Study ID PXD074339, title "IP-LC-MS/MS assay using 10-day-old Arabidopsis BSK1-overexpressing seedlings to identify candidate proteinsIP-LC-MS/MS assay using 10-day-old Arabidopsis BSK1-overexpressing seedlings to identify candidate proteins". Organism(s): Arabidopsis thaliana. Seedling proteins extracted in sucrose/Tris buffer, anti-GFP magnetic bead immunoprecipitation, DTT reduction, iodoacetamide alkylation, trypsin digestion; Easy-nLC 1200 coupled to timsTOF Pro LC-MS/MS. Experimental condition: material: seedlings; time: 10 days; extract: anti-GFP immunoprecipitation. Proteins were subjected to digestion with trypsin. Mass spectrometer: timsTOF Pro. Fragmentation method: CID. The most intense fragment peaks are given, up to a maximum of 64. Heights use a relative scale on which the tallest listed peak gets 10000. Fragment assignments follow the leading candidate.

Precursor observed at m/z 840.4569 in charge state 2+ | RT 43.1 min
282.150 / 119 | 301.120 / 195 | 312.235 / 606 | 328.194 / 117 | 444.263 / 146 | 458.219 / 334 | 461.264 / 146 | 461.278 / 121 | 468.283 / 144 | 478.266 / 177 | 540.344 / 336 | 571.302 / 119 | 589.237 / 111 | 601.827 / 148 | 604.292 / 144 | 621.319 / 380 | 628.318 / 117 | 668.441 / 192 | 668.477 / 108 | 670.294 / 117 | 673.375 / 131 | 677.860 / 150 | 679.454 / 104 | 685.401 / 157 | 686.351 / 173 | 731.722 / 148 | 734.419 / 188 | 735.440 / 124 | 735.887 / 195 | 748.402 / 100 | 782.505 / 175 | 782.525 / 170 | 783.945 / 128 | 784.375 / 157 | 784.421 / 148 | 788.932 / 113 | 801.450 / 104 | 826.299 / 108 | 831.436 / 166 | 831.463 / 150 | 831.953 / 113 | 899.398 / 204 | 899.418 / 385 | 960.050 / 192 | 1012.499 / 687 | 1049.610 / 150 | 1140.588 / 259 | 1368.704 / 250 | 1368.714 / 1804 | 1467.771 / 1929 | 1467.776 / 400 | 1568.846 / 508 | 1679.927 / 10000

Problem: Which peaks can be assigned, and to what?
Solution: precursor = 1679.927 | y12 = 1467.771 | y8 = 1012.499 | b3 = 312.235 | b5 = 540.344 | y9 = 1140.588 | y11 = 1368.704 | y7 = 899.398 | b6 = 668.441 | y6 = 784.375 | precursor-H2O(2+) = 831.463 | y4 = 461.278 | y10(2+) = 628.318 | precursor-NH3(2+) = 831.953

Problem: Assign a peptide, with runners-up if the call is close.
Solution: IVVLDKLDYC[Carbamidomethyl]SNLK
Confidence: almost certain

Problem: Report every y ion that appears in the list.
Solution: y4, y6, y7, y8, y9, y10, y11 and y12.